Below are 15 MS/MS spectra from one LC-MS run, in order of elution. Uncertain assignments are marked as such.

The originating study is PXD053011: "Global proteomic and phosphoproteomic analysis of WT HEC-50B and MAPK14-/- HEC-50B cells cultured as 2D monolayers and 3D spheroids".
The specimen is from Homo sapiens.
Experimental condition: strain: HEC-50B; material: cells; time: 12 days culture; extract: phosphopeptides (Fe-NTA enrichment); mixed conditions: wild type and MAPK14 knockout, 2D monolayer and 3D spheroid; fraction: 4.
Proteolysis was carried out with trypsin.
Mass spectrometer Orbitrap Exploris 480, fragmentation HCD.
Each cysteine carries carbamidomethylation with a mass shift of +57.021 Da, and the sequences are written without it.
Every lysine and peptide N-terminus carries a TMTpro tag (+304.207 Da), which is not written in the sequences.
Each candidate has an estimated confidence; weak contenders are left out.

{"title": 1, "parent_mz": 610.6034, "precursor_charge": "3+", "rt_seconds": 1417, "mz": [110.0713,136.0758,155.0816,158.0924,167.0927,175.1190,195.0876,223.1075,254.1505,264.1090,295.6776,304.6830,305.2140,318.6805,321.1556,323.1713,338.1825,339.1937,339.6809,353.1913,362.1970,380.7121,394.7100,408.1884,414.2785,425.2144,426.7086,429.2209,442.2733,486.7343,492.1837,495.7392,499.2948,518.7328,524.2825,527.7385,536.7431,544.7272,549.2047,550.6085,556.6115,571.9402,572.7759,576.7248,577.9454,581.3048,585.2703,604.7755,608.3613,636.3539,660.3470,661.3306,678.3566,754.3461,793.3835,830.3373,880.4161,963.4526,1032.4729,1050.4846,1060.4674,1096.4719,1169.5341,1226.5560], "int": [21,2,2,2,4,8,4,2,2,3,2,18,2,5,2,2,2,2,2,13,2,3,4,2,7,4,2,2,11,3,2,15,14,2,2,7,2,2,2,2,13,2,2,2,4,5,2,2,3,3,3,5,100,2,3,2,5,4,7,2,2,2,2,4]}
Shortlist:
#1 HGHS(+79.97)M(+15.99)SDPGVSYR, firm, 99%
Mods: phosphorylation on S4 and oxidation on M5
Intensity explained: 71%
Termini: one end was not made by the enzyme
Assignments: immonium H = 110.0713, immonium Y = 136.0758, internal PG = 155.0816, y1-NH3 = 158.0924, internal GH-CO = 167.0927, y1 = 175.1190, internal GH = 195.0876, internal PGV = 254.1505, intact tag = 305.2140, b3++ = 318.6805, y2-NH3 = 321.1556, y2 = 338.1825, y6++ = 339.6809, b4-H3PO4++ = 353.1913, y3-NH3 = 408.1884, a1 = 414.2785, y3 = 425.2144, b5-H3PO4++ = 426.7086, b1 = 442.2733, b2 = 499.2948, y4 = 524.2825, b7-H3PO4++ = 527.7385, b7++ = 576.7248, p-H3PO4+++ = 577.9454, y5 = 581.3048, b9-H3PO4++ = 604.7755, a3 = 608.3613, b3 = 636.3539, y6-H2O = 660.3470, y6-NH3 = 661.3306, y6 = 678.3566, y7 = 793.3835, y8 = 880.4161, y9-CH4SO = 963.4526, y10-H3PO4 = 1096.4719

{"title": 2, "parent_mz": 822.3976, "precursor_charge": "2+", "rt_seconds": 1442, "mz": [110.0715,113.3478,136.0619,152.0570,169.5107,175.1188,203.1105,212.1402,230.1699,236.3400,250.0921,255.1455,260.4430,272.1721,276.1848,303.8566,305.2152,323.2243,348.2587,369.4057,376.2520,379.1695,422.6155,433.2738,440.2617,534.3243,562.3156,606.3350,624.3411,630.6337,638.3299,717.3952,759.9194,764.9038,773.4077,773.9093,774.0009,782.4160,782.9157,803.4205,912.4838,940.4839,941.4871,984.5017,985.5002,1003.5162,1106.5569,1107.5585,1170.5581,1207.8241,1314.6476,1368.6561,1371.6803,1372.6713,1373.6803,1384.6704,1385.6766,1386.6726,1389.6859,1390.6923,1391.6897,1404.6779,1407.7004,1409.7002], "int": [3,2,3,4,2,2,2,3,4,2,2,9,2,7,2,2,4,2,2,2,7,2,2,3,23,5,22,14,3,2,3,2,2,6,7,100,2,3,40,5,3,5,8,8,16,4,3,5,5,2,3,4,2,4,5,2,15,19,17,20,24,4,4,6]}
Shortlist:
#1 AGEPGSHPS(+79.97)PAPR, firm, 99%
Mods: phosphorylation on S9
Intensity explained: 28%
From protein: FERM, ARHGEF and pleckstrin domain-containing protein 1 (FARP1, Q9Y4F1)
Residues: 419-431
Organism: Homo sapiens
Termini: one end was not made by the enzyme
Assignments: immonium H = 110.0715, y1 = 175.1188, y2-NH3 = 255.1455, y2 = 272.1721, intact tag = 305.2152, a1 = 348.2587, b1 = 376.2520, internal PGSH = 379.1695, b2 = 433.2738, y4 = 440.2617, a3 = 534.3243, b3 = 562.3156, y6-H3PO4 = 606.3350, p-H3PO4++ = 773.4077, b6 = 803.4205, a7 = 912.4838, b7 = 940.4839, y10-H3PO4 = 984.5017, b9-H3PO4 = 1106.5569, y12-H3PO4 = 1170.5581

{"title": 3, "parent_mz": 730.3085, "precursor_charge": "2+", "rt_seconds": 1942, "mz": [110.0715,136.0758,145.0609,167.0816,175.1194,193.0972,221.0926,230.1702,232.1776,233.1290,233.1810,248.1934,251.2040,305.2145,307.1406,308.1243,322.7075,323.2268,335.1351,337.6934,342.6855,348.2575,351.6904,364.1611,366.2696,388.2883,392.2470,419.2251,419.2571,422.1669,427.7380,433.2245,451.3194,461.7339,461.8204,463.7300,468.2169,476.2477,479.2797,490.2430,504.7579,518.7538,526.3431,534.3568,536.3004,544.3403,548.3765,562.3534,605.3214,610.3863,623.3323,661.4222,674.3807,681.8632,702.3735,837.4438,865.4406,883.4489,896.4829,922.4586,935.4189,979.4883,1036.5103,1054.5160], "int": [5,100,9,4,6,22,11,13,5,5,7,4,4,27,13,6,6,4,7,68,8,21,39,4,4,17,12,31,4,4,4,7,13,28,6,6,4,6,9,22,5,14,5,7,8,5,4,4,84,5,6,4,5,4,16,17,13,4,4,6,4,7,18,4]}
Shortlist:
#1 SSGS(+79.97)PYGGGYGS, firm, 99%
Mods: phosphorylation on S4
Intensity explained: 39%
From protein: Heterogeneous nuclear ribonucleoprotein A3 (HNRNPA3, P51991)
Residues: 355-366
Organism: Homo sapiens
Termini: one end was not made by the enzyme
Assignments: immonium Y = 136.0758, y2-H2O = 145.0609, intact tag = 305.2145, y3-H2O = 308.1243, internal YGGG = 335.1351, b1 = 392.2470, y5-H2O = 422.1669, b2 = 479.2797, b3 = 536.3004, b4-H3PO4 = 605.3214, b5-H3PO4 = 702.3735, b6-H3PO4 = 865.4406, b7-H3PO4 = 922.4586, b8-H3PO4 = 979.4883, b9-H3PO4 = 1036.5103

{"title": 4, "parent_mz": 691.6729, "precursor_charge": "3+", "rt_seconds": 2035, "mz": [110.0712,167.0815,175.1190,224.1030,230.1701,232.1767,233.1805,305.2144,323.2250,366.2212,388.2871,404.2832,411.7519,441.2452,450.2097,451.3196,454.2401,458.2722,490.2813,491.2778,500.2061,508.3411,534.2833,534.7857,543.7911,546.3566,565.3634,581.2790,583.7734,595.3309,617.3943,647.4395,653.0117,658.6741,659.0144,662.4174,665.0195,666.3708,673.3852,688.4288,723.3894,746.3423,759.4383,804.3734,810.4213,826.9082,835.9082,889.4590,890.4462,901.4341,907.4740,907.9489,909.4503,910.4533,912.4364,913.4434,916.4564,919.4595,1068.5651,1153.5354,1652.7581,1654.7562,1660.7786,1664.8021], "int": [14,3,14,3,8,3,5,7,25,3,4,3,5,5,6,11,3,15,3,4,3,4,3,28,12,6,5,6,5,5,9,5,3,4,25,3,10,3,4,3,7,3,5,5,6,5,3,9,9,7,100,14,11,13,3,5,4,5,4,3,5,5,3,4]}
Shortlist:
#1 VAAAAGSGPSPPGS(+79.97)PGHDR as its M+1 isotope, good, 85%
Mods: phosphorylation on S14
Intensity explained: 20%
From protein: Phosphatidylinositol 4-kinase type 2-alpha (PI4K2A, Q9BTU6)
Residues: 38-56
Organism: Homo sapiens
Assignments: immonium H = 110.0712, y1 = 175.1190, intact tag = 305.2144, b1 = 404.2832, y9++ = 500.2061, b3 = 546.3566, y5 = 581.2790, b4 = 617.3943, p-H3PO4+++ = 658.6741, p-H3PO4+++ isotope = 659.0144, b5 = 688.4288, y8-H3PO4 = 804.3734, y9-H3PO4 = 901.4341

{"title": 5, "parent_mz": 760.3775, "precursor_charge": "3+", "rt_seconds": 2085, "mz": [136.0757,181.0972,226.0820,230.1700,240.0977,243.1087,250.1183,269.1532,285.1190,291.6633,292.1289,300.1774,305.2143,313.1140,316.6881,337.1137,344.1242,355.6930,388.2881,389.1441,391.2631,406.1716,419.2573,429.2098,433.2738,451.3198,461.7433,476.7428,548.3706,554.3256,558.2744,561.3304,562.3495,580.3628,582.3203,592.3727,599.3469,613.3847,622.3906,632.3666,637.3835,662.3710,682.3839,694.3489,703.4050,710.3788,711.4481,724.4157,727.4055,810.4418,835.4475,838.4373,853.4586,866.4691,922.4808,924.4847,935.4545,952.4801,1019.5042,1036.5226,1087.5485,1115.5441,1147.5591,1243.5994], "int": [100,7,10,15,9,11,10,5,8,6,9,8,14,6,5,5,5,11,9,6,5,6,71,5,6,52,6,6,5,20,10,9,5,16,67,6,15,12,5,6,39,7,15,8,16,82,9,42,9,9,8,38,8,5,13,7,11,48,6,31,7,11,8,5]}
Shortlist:
#1 NYQQNYQNS(-18.01)ESGEK, good, 85%
Mods: dehydration on S9
Intensity explained: 75%
From protein: Y-box-binding protein 1 (YBX1, P67809)
Residues: 157-170
Organism: Homo sapiens
Assignments: immonium Y = 136.0757, internal QN = 243.1087, internal YQ = 292.1289, intact tag = 305.2143, internal NS(-18.01)E = 313.1140, a1 = 391.2631, internal QNY = 406.1716, b1 = 419.2573, y1 = 451.3198, y6++ = 461.7433, a2 = 554.3256, y2-H2O = 562.3495, y2 = 580.3628, b2 = 582.3203, y3 = 637.3835, a3 = 682.3839, b3 = 710.3788, y4 = 724.4157, a4 = 810.4418, y5-H2O = 835.4475, b4 = 838.4373, y5 = 853.4586, y6 = 922.4808, a5 = 924.4847, b5-NH3 = 935.4545, b5 = 952.4801, y7-NH3 = 1019.5042, y7 = 1036.5226, a6 = 1087.5485, b6 = 1115.5441, y8-NH3 = 1147.5591, b7 = 1243.5994

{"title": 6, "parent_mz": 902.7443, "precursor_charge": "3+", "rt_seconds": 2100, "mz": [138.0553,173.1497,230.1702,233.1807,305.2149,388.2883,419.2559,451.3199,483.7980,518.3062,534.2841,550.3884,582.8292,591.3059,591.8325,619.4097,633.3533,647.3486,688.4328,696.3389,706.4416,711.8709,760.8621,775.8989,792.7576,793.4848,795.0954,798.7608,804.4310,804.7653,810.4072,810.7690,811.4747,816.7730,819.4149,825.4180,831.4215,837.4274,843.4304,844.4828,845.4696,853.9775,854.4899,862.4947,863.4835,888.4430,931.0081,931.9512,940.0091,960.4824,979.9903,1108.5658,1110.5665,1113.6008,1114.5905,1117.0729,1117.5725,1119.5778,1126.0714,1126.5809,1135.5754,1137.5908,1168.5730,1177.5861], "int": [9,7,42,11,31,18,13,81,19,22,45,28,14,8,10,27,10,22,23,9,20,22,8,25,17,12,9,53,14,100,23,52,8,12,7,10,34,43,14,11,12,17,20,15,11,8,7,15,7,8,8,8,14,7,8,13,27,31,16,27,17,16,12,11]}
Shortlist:
#1 NDKS(+79.97)EEEQSS(+79.97)SS(+79.97)VK, tentative, 45%
#2 NDKS(+79.97)EEEQS(+79.97)SSS(+79.97)VK, tentative, 40%
From protein: Heterogeneous nuclear ribonucleoproteins C1/C2 (HNRNPC, P07910)
Residues: 230-243
Organism: Homo sapiens
Assignments under the best match: intact tag = 305.2149, b1 = 419.2559, y1 = 451.3199, b3++ = 483.7980, b4-H3PO4++ = 518.3062, b2 = 534.2841, y2 = 550.3884, b5-H3PO4++ = 582.8292, y3-H3PO4 = 619.4097, b6-H3PO4++ = 647.3486, b6++ = 696.3389, y4-H3PO4 = 706.4416, b7-H3PO4++ = 711.8709, b7++ = 760.8621, b8-H3PO4++ = 775.8989, b9-H3PO4++ = 819.4149

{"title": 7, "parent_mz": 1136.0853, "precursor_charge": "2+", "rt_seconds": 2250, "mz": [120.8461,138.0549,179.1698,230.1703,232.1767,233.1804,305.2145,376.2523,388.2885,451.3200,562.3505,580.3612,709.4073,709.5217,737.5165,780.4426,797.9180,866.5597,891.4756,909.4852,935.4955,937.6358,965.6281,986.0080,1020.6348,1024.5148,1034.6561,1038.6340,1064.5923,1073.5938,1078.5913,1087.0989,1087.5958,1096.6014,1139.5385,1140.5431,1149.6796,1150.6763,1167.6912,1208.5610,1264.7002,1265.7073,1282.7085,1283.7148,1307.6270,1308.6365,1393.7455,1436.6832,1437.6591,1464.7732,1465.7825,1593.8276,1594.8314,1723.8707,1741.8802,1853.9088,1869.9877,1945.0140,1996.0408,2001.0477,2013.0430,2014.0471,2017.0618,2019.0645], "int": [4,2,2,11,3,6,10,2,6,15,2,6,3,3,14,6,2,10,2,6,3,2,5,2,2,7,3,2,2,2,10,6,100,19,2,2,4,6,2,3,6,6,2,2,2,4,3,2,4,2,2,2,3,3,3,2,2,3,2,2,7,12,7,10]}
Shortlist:
#1 KEVS(+79.97)DDEAEEK, firm, 99%
Mods: phosphorylation on S4
Intensity explained: 35%
From protein: Heat shock protein HSP 90-alpha (HSP90AA1, P07900)
Residues: 228-238
Organism: Homo sapiens
Termini: one end was not made by the enzyme
Assignments: intact tag = 305.2145, y1 = 451.3200, y2-H2O = 562.3505, y2 = 580.3612, y3 = 709.4073, a1 = 709.5217, b1 = 737.5165, y4 = 780.4426, b2 = 866.5597, y5-H2O = 891.4756, y5 = 909.4852, a3 = 937.6358, b3 = 965.6281, y6 = 1024.5148, b4-H3PO4 = 1034.6561, p-H3PO4++ = 1087.0989, y7 = 1139.5385, y7 isotope = 1140.5431, b5-H3PO4 = 1149.6796, y8-H3PO4 = 1208.5610, b6-H3PO4 = 1264.7002, b6-H3PO4 isotope = 1265.7073, y9-H3PO4 = 1307.6270, b7-H3PO4 = 1393.7455, y10-H3PO4 = 1436.6832, b8-H3PO4 = 1464.7732, b8-H3PO4 isotope = 1465.7825, b9-H3PO4 = 1593.8276, b9-H3PO4 isotope = 1594.8314

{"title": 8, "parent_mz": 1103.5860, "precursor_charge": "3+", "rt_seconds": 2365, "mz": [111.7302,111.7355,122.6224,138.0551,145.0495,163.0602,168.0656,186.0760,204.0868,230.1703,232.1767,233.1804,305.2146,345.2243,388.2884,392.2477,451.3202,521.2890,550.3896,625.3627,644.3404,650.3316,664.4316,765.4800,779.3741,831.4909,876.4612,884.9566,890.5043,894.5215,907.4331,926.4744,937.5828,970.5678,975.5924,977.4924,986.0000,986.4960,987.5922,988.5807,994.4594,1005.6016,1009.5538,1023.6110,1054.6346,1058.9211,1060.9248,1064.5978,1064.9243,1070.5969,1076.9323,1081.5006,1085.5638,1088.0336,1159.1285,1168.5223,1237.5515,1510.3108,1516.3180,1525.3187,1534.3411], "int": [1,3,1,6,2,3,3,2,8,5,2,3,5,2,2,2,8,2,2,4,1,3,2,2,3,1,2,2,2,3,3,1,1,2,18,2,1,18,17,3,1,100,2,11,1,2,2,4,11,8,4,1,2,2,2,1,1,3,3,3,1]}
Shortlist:
#1 SEEEQSSSS(+79.97)VKKDETNVK as its M+1 isotope, fair, 80%
#2 SEEEQSSS(+79.97)SVKKDETNVK as its M+1 isotope, speculative, 10%
From protein: Heterogeneous nuclear ribonucleoproteins C1/C2 (HNRNPC, P07910)
Residues: 233-250
Organism: Homo sapiens
Assignments under the best match: intact tag = 305.2146, b1 = 392.2477, y1 = 451.3202, b2 = 521.2890, y2 = 550.3896, b3 = 650.3316, y3 = 664.4316, y4 = 765.4800, b4 = 779.3741, b11-H3PO4++ = 884.9566, y5 = 894.5215, b5 = 907.4331, y8++ = 937.5828, b6 = 994.4594, y6 = 1009.5538, b7 = 1081.5006, b8 = 1168.5223, b9-H3PO4 = 1237.5515

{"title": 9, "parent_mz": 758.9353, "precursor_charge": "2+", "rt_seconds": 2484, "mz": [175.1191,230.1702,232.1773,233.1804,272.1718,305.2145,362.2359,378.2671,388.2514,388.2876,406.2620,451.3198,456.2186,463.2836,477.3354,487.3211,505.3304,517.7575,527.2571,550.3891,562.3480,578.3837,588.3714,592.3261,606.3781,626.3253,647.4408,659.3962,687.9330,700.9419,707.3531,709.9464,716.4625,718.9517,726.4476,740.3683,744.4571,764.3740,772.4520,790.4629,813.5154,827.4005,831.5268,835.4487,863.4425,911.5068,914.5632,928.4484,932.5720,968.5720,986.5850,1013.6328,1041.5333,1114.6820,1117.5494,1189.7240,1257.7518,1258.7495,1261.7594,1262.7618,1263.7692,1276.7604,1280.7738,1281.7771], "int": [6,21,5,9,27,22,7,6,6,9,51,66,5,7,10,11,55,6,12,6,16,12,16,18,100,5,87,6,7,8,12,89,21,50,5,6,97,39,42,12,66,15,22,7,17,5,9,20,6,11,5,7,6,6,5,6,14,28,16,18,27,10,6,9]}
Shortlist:
#1 TVTPS(+79.97)PVK, firm, 99%
Mods: phosphorylation on S5
Intensity explained: 51%
From protein: Nuclear ubiquitous casein and cyclin-dependent kinase substrate 1 (NUCKS1, Q9H1E3)
Residues: 177-184
Organism: Homo sapiens
Termini: one end was not made by the enzyme
Assignments: intact tag = 305.2145, a1 = 378.2671, b1 = 406.2620, y1 = 451.3198, a2 = 477.3354, b2-H2O = 487.3211, b2 = 505.3304, y2 = 550.3891, a3 = 578.3837, b3-H2O = 588.3714, b3 = 606.3781, y3 = 647.4408, p-H3PO4++ = 709.9464, y4-H3PO4 = 716.4625, b5-H3PO4 = 772.4520, y5-H3PO4 = 813.5154, y6-H3PO4 = 914.5632, b7-H3PO4 = 968.5720, y7-H3PO4 = 1013.6328

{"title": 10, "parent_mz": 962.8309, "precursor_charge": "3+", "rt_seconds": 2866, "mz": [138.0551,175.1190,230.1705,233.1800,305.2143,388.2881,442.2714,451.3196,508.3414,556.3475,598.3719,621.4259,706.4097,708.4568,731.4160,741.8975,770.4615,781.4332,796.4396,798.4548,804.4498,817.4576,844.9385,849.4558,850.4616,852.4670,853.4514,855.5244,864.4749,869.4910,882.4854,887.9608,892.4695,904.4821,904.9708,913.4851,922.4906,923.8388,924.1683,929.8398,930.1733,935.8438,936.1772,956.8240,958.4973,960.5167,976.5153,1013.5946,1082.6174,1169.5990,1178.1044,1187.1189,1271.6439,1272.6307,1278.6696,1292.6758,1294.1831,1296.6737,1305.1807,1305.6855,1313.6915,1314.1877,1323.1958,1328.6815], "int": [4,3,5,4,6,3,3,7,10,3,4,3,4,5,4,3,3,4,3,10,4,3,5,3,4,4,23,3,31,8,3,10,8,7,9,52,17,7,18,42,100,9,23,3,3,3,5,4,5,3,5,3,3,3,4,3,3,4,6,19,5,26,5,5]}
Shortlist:
#1 HRAEAPPLEREDS(+79.97)GTFSLGK as its M+1 isotope, firm, 98%
Mods: phosphorylation on S13
Intensity explained: 45%
From protein: Interferon-inducible double-stranded RNA-dependent protein kinase activator A (PRKRA, O75569)
Residues: 6-25
Organism: Homo sapiens
Assignments: intact tag = 305.2143, b1 = 442.2714, y1 = 451.3196, y2 = 508.3414, b2 = 598.3719, y3 = 621.4259, y4 = 708.4568, b10++ = 731.4160, y11-H3PO4++ = 741.8975, a4 = 770.4615, b4-NH3 = 781.4332, b4 = 798.4548, b12-NH3++ = 844.9385, b5-NH3 = 852.4670, b12++ = 853.4514, y5 = 855.5244, b5 = 869.4910, b13-H3PO4++ = 887.9608, p-H3PO4+++ = 929.8398, p-H3PO4+++ isotope = 930.1733, p-NH3+++ = 956.8240, y7 = 1013.5946, y8-H3PO4 = 1082.6174

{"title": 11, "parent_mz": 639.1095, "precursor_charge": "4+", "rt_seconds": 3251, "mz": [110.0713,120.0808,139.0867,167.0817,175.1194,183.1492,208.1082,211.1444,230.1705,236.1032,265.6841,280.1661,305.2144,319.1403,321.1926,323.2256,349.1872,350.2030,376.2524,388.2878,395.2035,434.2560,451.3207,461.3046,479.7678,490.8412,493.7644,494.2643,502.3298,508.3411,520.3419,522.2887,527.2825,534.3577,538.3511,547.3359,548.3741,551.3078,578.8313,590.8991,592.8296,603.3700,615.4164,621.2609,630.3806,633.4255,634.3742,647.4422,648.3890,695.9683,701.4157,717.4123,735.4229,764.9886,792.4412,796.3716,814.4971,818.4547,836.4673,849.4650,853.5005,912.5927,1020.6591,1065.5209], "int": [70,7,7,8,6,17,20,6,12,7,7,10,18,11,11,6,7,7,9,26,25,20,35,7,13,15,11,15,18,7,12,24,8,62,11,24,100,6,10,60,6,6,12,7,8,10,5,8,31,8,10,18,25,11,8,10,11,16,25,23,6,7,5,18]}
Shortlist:
#1 ELTSTCS(+79.97)PIISKPK, firm, 98%
Mods: phosphorylation on S7
Intensity explained: 54%
From protein: Heat shock 70 kDa protein 4 (HSPA4, P34932)
Residues: 774-787
Organism: Homo sapiens
Assignments: internal PI-CO = 183.1492, internal PI = 211.1444, intact tag = 305.2144, b1 = 434.2560, y1 = 451.3207, y3++ = 490.8412, internal SK-H2O = 502.3298, internal SK = 520.3419, y4++ = 534.3577, b2 = 547.3359, y2 = 548.3741, y5++ = 590.8991, internal ISK-H2O = 615.4164, b3-H2O = 630.3806, internal ISK = 633.4255, y6++ = 647.4422, b3 = 648.3890, y7++ = 695.9683, b4-H2O = 717.4123, b4 = 735.4229, b5-H2O = 818.4547, b5 = 836.4673, b7-H3PO4 = 1065.5209

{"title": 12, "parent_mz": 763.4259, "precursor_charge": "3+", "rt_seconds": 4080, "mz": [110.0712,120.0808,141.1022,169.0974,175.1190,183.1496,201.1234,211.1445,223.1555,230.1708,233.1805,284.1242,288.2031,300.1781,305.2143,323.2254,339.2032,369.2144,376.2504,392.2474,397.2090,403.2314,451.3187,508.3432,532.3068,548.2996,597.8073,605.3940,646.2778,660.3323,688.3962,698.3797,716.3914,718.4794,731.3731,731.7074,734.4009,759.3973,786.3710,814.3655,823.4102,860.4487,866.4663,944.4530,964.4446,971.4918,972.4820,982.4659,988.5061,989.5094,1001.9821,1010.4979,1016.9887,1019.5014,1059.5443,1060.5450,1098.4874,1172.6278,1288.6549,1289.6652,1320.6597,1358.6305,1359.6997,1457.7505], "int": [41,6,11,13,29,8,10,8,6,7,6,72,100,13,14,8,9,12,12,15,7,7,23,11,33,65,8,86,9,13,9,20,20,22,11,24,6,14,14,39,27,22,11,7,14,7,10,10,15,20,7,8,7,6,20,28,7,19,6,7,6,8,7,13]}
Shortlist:
#1 ASS(+79.97)PPASPLQHLLPGK, good, 85%
#2 AS(+79.97)SPPASPLQHLLPGK, speculative, 10%
Mods: phosphorylation on S3
Intensity explained: 26%
From protein: Protein Niban 2 (NIBAN2, Q96TA1)
Residues: 690-705
Organism: Homo sapiens
Termini: one end was not made by the enzyme
Assignments under the best match: immonium H = 110.0712, intact tag = 305.2143, internal PLQ = 339.2032, internal ASPL = 369.2144, b1 = 376.2504, y1 = 451.3187, y2 = 508.3432, b3-H3PO4 = 532.3068, y3 = 605.3940, y4 = 718.4794, b7-H2O = 964.4446, b7 = 982.4659, b10 = 1320.6597

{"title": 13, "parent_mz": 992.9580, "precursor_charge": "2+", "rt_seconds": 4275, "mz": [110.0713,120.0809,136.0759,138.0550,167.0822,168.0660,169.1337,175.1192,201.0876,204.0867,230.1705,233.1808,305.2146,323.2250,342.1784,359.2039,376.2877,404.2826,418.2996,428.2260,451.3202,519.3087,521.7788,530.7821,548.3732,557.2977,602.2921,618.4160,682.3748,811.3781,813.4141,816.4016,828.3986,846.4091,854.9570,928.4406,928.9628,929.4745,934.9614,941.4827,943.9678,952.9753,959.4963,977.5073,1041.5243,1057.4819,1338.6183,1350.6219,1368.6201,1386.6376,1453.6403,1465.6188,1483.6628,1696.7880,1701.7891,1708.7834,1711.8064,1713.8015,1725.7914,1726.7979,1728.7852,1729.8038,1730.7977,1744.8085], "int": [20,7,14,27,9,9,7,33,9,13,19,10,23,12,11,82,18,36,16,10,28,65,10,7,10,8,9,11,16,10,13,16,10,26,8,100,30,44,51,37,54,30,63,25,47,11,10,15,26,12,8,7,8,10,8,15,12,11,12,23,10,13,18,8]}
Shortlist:
#1 VDYMDLPFSSS(+79.97)PSR, good, 95%
Mods: phosphorylation on S11
Intensity explained: 49%
From protein: Sorbin and SH3 domain-containing protein 1 (SORBS1, Q9BX66)
Residues: 935-948
Organism: Homo sapiens
Termini: one end was not made by the enzyme
Assignments: immonium F = 120.0809, immonium Y = 136.0759, y1 = 175.1192, intact tag = 305.2146, y3-NH3 = 342.1784, y3 = 359.2039, a1 = 376.2877, b1 = 404.2826, y4-H3PO4 = 428.2260, b2 = 519.3087, y6-H3PO4 = 602.2921, b3 = 682.3748, b4 = 813.4141, y8-H3PO4 = 846.4091, b5 = 928.4406, p-H3PO4++ = 943.9678, y9-H3PO4 = 959.4963, b6 = 1041.5243, y12-H3PO4 = 1368.6201, y13-H3PO4 = 1483.6628

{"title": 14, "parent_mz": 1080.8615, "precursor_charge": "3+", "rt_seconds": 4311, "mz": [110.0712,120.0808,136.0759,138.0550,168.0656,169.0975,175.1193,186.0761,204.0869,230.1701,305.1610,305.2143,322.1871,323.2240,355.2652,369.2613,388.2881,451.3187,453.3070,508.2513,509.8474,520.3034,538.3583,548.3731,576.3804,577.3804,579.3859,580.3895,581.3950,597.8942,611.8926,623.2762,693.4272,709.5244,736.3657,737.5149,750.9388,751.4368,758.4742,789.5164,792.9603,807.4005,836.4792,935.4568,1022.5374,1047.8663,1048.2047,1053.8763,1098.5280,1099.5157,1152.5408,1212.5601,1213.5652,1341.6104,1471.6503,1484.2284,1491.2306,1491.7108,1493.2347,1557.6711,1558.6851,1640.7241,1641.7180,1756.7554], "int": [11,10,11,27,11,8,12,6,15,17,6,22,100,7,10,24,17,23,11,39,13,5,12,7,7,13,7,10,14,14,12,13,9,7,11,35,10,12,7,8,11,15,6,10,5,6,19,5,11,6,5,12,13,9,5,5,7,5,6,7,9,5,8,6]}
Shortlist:
#1 KPALGFYDT(+79.97)SEENYQALDADFR as its M+2 isotope, fair, 80%
#2 KPALGFYDTS(+79.97)EENYQALDADFR as its M+2 isotope, speculative, 15%
From protein: Cell division cycle 5-like protein (CDC5L, Q99459)
Residues: 219-240
Organism: Homo sapiens
Assignments under the best match: immonium F = 120.0808, immonium Y = 136.0759, internal PA = 169.0975, y1 = 175.1193, y2-NH3 = 305.1610, intact tag = 305.2143, y2 = 322.1871, b1++ = 369.2613, b3++ = 453.3070, y4 = 508.2513, b4++ = 509.8474, b5++ = 538.3583, b6++ = 611.8926, y5 = 623.2762, b7++ = 693.4272, a1 = 709.5244, y6 = 736.3657, b1 = 737.5149, b8++ = 750.9388, b8++ isotope = 751.4368, y7 = 807.4005, y8 = 935.4568, y9 = 1098.5280, y10 = 1212.5601, y10 isotope = 1213.5652, y11 = 1341.6104, y13 = 1557.6711, y13 isotope = 1558.6851, y14-H3PO4 = 1640.7241, y14-H3PO4 isotope = 1641.7180

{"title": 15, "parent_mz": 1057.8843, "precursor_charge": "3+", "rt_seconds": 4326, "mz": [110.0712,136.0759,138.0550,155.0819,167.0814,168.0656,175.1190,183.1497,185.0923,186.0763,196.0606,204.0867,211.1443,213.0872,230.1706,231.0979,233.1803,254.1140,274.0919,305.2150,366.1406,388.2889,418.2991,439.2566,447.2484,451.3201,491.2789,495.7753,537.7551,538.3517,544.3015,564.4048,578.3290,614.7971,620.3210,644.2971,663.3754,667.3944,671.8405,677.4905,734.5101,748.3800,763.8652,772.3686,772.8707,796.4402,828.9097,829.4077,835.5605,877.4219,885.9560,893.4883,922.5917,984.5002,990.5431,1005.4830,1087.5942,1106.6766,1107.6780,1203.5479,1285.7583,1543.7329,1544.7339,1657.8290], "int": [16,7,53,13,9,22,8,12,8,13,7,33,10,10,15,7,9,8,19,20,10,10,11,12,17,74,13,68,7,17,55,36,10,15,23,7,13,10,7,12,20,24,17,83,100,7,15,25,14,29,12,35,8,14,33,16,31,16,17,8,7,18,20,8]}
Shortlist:
#1 RSDSSGGYNLSDIIQS(+79.97)PSSTGLLK as its M+1 isotope, good, 85%
Mods: phosphorylation on S16
Intensity explained: 39%
From protein: Inhibitor of Bruton tyrosine kinase (IBTK, Q9P2D0)
Residues: 989-1012
Organism: Homo sapiens
Assignments: immonium Y = 136.0759, intact tag = 305.2150, y1 = 451.3201, y2 = 564.4048, b9++ = 614.7971, b3 = 663.3754, y3 = 677.4905, y4 = 734.5101, b12++ = 772.3686, b12++ isotope = 772.8707, b13++ = 828.9097, b13++ isotope = 829.4077, y5 = 835.5605, y6 = 922.5917, y8 = 1106.6766, y8 isotope = 1107.6780, b12 = 1543.7329, b12 isotope = 1544.7339